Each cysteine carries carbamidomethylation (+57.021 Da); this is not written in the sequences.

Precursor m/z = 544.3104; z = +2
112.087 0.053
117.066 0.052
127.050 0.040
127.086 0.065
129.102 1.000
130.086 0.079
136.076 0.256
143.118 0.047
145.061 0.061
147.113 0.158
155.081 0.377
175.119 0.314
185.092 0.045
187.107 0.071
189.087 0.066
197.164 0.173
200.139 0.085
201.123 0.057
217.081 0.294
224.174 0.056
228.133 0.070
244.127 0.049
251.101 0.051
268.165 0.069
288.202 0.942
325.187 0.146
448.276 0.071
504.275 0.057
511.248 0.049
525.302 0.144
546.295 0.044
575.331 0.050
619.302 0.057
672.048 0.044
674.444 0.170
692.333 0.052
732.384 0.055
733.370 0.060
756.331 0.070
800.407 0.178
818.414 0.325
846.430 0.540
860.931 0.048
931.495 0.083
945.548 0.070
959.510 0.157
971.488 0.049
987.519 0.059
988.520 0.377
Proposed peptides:
  KINIDTDIR (almost certain)
Modifications: none; Calculated monoisotopic mass: 1086.6033 Da; Intensity explained: 33%; Bonds covered: 7 of 8; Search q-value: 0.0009; Observed mass: 1086.606 Da
Peak identities:
  112.087 imm R-NH3
  175.119 y1
  224.174 b2-H2O
  244.127 y4-NH3^2
  288.202 y2
  504.275 y4
  619.302 y5
  732.384 y6
  800.407 b7
  846.430 y7
  959.510 y8

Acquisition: The digest was prepared with trypsin. The mass spectrometer used was Q Exactive HF, with HCD as the fragmentation method.